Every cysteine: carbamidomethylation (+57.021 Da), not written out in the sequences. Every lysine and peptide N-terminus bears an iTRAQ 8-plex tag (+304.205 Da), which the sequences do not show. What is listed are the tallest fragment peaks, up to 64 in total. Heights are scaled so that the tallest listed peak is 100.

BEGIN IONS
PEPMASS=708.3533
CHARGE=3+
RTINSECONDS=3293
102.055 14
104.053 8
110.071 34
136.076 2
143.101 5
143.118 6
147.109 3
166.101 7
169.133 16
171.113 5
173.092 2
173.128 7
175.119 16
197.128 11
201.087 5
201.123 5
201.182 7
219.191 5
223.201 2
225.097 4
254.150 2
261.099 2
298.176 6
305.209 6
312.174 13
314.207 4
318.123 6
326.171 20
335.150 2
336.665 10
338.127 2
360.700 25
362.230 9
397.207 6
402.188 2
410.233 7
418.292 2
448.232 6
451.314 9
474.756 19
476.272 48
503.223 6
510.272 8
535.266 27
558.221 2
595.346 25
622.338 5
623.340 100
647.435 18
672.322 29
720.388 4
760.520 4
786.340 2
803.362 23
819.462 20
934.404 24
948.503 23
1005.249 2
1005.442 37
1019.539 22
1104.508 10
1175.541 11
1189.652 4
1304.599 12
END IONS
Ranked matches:
  GNFPVEAVAMMHSICR, 0.99
Formula: C84[13C]7H147N26[15N]O25S3
Calculated mass: 2122.0429 Da
Bond coverage: 15 of 15
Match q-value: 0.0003
Precursor neutral mass: 2122.038 Da
Stretches of unproven order: none
Fragment annotation: b3 623.340, b2 476.272, y8 1005.442, Imm-H 110.071, y5 672.322, y4 535.266, a3 595.346, y7 934.404, y6 803.362, b6 948.503, b7 1019.539, internal-PVE 326.171, b5 819.462, internal-PV-CO 169.133, y1 175.119, Imm-E 102.055, y11 1304.599, internal-PV 197.128, y10 1175.541, y5²⁺ 336.665, y9 1104.508, b1 362.230, Imm-M 104.053, internal-SI-CO 173.128, y3 448.232, internal-PVEA 397.207, y2-NH3 318.123, y8²⁺ 503.223, internal-AV-CO 143.118, internal-SI 201.123, internal-EA 201.087, internal-AV 171.113, internal-HS 225.097, b9 1189.652, b4 720.388, y6²⁺ 402.188, y6-NH3 786.340, internal-EA-CO 173.092, y2 335.150

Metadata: The proteins were cleaved with trypsin. Recorded on Q Exactive.